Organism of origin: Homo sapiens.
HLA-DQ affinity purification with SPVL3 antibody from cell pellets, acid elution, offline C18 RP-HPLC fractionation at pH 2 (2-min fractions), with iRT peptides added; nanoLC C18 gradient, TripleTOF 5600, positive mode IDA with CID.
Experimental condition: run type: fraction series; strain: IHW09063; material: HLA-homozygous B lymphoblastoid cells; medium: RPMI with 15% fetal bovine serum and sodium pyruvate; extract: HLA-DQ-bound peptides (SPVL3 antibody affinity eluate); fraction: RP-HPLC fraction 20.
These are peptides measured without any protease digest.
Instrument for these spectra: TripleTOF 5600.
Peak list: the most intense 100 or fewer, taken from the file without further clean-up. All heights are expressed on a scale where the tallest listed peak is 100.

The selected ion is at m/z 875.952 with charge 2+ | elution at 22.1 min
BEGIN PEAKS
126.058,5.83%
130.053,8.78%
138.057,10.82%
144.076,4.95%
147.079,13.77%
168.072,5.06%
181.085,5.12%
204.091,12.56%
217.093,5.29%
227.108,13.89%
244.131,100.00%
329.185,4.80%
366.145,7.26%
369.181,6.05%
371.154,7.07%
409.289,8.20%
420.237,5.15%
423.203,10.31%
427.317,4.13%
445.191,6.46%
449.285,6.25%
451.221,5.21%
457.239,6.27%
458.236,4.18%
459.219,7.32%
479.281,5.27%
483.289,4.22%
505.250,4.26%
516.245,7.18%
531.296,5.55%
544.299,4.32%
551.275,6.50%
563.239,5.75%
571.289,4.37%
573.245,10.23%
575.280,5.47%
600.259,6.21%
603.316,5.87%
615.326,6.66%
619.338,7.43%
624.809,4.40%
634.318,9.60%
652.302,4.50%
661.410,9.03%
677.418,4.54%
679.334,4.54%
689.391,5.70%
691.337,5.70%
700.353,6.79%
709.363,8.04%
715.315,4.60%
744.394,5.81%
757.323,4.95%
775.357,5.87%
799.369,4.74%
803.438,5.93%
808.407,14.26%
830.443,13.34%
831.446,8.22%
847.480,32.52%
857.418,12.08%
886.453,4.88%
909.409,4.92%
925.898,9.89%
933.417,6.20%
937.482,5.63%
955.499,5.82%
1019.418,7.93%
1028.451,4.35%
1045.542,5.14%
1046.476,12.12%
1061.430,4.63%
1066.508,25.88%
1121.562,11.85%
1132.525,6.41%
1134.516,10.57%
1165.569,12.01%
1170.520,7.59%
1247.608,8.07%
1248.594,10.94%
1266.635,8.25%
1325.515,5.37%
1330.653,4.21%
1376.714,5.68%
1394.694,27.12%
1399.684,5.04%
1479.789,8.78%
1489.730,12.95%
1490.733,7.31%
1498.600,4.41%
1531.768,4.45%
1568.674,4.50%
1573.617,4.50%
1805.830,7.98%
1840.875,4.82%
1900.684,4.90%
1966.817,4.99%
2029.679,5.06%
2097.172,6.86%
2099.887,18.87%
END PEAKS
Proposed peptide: KYQMTGVEEVTQIPQ
Assignment confidence: 99%
PTMs: none
Elemental formula: C76H123N19O26S
Theoretical neutral mass: 1749.8607 Da
Intensity explained: 39%
Backbone bonds with an ion: 12 of 14
Protein's organism: Homo sapiens
Order taken from the database: K1-Q3
Peak identities: y1 at 147.079 | y2 at 244.131 | b3 at 420.237 | b4 at 551.275 | b5 at 652.302 | b6 at 709.363 | b7 at 808.407 | b8 at 937.482 | b9 at 1066.508 | b10 at 1165.569 | b11 at 1266.635 | b12 at 1394.694 | y1-NH3 at 130.053 | y2-NH3 at 227.108 | b5-H2O at 634.318 | b6-H2O at 691.337 | b11-H2O at 1248.594 | b11-H2O²⁺ at 624.809 | b12-H2O at 1376.714 | b13-H2O at 1489.730 | int. VTQ at 329.185 | int. VEEV at 457.239 | int. EVTQ at 458.236 | int. EEVT at 459.219 | b13-H2O iso1 at 1490.733